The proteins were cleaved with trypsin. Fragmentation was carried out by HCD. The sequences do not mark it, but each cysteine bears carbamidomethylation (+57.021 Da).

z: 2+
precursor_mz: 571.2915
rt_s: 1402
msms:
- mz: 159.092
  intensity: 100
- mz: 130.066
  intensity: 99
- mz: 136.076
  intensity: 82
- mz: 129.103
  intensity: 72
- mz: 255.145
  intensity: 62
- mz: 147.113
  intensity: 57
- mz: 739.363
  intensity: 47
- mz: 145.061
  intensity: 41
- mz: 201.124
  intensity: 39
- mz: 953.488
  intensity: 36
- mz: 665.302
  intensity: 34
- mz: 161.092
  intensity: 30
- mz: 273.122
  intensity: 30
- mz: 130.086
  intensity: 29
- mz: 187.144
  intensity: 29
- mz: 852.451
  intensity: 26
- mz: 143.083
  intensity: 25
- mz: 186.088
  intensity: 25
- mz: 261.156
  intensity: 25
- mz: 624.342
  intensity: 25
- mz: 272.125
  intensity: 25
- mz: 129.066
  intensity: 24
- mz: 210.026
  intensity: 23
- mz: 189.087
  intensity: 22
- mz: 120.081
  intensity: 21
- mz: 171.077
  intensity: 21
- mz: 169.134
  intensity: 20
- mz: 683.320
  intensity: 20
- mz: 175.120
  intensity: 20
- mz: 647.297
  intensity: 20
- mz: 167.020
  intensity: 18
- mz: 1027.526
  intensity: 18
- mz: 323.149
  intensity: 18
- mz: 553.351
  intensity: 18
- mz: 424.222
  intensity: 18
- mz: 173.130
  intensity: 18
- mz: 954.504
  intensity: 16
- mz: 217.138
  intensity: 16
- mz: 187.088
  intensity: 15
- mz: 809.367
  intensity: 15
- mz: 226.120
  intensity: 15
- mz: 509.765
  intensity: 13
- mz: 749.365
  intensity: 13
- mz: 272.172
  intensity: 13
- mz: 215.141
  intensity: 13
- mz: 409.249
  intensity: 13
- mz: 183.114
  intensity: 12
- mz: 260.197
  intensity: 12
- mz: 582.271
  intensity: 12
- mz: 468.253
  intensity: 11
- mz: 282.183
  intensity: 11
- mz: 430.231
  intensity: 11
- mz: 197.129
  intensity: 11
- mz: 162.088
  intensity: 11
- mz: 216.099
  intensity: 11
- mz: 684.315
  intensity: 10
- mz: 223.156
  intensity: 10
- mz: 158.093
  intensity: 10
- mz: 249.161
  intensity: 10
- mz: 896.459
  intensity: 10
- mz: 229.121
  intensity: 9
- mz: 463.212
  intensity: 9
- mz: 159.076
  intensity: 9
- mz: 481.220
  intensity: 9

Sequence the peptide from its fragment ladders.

Since the precursor at m/z 571.2915 has charge 2+, its neutral mass is 1140.568 Da.

y ladder (C-terminus first), start = water + proton (19.018):
y1 147.113: +128.095 = K
y2 261.156: +114.043 = N
y3 424.222: +163.066 = Y
y5 624.342: +200.120 = a gap (could be L/I + S, or T + V, in either order)
y6 739.363: +115.021 = D
y7 852.451: +113.088 = L/I
y8 953.488: +101.037 = T
How far from the last y ion to MH+? 188.09 = a gap (could be S + T, in either order)

Together the steps give <gap 188.09>TLD<gap 200.120>YNK, with each open stretch written as its mass. Leu and Ile weigh the same, so both are written L.

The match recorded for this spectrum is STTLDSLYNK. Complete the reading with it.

188.09 = ST (calculated 188.080)
200.120 = SL (calculated 200.116)
Peptide mass: 1140.566 Da (calculated).

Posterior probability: 99%
Fragment ions:
147.11: y_1+
261.16: y_2+
424.22: y_3+
624.34: y_5+
739.36: y_6+
852.45: y_7+
953.49: y_8+
189.09: b_2+
129.10: y_1-H2O+
130.09: y_1-NH3+
468.25: y_8-H2O++
171.08: b_2-H2O+
272.13: b_3-H2O+
161.09: a_2+
136.08: imm Y